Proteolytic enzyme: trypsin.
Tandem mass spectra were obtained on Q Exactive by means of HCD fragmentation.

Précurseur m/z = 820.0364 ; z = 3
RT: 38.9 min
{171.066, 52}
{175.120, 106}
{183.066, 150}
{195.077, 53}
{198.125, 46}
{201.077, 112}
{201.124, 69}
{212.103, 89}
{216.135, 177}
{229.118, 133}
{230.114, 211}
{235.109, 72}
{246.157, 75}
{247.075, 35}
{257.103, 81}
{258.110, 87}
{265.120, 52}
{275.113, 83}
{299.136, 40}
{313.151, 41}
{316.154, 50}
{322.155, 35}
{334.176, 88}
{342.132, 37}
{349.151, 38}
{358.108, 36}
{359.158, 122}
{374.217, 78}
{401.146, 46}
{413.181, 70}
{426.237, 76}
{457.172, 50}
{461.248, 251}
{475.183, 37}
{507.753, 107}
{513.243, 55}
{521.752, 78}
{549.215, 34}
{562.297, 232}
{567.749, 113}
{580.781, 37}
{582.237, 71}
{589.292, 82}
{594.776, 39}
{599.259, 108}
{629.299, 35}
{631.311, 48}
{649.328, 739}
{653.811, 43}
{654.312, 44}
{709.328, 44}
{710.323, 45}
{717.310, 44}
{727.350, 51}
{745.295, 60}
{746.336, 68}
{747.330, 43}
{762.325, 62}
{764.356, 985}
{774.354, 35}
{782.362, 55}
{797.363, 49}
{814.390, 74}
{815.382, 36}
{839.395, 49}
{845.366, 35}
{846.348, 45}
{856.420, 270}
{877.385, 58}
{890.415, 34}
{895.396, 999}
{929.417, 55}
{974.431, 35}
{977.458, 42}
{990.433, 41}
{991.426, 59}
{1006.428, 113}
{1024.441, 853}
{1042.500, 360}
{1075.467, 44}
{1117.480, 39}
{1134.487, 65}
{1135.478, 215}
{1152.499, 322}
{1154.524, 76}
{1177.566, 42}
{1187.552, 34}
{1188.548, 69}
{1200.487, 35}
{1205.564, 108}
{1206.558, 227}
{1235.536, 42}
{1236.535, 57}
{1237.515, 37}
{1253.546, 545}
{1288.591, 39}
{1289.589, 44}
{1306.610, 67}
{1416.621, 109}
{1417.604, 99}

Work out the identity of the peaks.
y1 +R at 175.120, y2 +A at 246.157, y3 +Q at 374.217, y4 +S at 461.248, y5 +T at 562.297, y6 +S at 649.328, y7 +D at 764.356, y8 +M at 895.396, y9 +E at 1024.441, y10 +Q at 1152.499, y11 +T at 1253.546, y12 +Y at 1416.621, b2 +ID at 229.118, b3 +S at 316.154, b8 at 856.420, b9 +W at 1042.500, b9++ at 521.752, b10 +Y at 1205.564, b11 +T at 1306.610, b11++ at 653.811, b13++ +QE at 782.362, y7-NH3 at 747.330, y8-H2O at 877.385, y9-H2O at 1006.428, y10-H2O at 1134.487, y10-NH3 at 1135.478, y10-H2O++ at 567.749, y11-H2O at 1235.536, b4-H2O at 426.237, b8-NH3 at 839.395, b9-NH3++ at 513.243, b10-H2O at 1187.552, b10-NH3++ at 594.776, b11-H2O at 1288.591, b11-NH3 at 1289.589, b12-NH3++ at 709.328, b17-H2O++ at 990.433, a2 at 201.124, a10 at 1177.566, int(SK-H2O) at 198.125, int(PN) at 212.103, int(SK) at 216.135, int(TQ) at 230.114, int(MD) at 247.075, int(QE) at 258.110, int(YT) at 265.120, int(PNS) at 299.136, int(TQE) at 359.158, int(PNSN) at 413.181, int(PNSNW) at 599.259, int(PNSNWY) at 762.325, b11++ iso1 at 654.312, y11-H2O iso1 at 1236.535

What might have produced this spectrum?
IDSKPNSNWYTQEMDSTSQAR
Confidence: very strong, 99%

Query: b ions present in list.
b2, b3, b8, b9, b10, b11 and b13.

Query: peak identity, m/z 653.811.
You are looking at b11++ at m/z 653.811, which corresponds to the first 11 residues (IDSKPNSNWYT), charge 2+.

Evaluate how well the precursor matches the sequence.
Theoretical m/z = 820.0362, thus error = +0.3 ppm.

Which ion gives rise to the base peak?
m/z 895.396 is labelled y8, which refers to the last 8 residues (MDSTSQAR), charge 1+.